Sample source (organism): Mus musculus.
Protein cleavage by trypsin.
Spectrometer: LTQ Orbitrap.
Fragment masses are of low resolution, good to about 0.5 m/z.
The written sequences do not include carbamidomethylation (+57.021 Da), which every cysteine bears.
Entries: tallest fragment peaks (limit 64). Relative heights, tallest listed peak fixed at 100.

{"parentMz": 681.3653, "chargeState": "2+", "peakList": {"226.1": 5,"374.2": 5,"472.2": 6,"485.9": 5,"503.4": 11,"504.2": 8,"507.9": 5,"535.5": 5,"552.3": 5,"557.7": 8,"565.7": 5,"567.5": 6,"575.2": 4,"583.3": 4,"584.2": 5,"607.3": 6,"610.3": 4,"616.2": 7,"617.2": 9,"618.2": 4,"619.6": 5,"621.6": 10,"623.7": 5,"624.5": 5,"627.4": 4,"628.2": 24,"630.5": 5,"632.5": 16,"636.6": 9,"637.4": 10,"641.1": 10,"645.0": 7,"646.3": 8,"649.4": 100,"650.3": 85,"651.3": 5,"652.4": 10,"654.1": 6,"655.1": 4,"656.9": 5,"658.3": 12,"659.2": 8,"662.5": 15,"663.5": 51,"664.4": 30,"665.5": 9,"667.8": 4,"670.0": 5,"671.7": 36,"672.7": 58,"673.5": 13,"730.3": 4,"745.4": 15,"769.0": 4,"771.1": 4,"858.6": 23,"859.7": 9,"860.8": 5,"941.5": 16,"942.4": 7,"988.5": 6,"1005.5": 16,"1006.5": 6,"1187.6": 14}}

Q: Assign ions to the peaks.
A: 374.2 y(3); 503.4 y(4); 632.5 y(5); 745.4 y(6); 858.6 y(7); 1005.5 y(8); 567.5 y(9)(2+); 617.2 b(6); 730.3 b(7); 1187.6 b(11); 672.7 prec-H2O(2+); 618.2 b(6) iso1; 859.7 y(7) iso1; 1006.5 y(8) iso1

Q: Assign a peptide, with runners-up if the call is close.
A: GGNKM[+15.9949]IIEEAKR
Confidence in the match: almost certain, 99%